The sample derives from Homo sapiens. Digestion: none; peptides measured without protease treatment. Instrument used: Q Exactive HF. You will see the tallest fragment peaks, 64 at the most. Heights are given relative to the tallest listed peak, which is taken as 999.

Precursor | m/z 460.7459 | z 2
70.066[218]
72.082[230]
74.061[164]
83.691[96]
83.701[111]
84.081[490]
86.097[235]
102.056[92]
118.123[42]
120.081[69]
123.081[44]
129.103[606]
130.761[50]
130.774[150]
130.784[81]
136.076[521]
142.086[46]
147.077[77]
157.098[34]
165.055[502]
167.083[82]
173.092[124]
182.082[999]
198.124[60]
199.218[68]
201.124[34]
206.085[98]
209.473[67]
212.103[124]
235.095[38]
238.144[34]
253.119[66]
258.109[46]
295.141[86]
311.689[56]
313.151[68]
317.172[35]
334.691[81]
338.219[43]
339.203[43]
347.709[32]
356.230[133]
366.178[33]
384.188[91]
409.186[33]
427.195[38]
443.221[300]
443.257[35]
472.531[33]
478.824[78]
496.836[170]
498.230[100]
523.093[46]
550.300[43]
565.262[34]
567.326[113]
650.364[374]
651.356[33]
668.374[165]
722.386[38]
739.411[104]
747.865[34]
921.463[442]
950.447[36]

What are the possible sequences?
KINPNTAY (confidence 98%)

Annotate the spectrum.
182.082 (y1) | 253.119 (y2) | 565.262 (y5) | 356.230 (b3) | 567.326 (b5) | 668.374 (b6) | 334.691 (b6++) | 739.411 (b7) | 338.219 (b3-H2O) | 339.203 (b3-NH3) | 550.300 (b5-NH3) | 650.364 (b6-H2O) | 722.386 (b7-NH3) | 295.141 (internal-PNT-H2O) | 313.151 (internal-PNT) | 384.188 (internal-PNTA) | 427.195 (internal-NPNT) | 70.066 (immonium P) | 74.061 (immonium T) | 84.081 (immonium K-NH3) | 86.097 (immonium L/I) | 136.076 (immonium Y)

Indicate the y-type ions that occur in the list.
y1, y2 and y5.

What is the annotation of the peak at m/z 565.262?
Ion: y5. m/z: 565.262. Corresponds to the last 5 residues (PNTAY), charge 1+.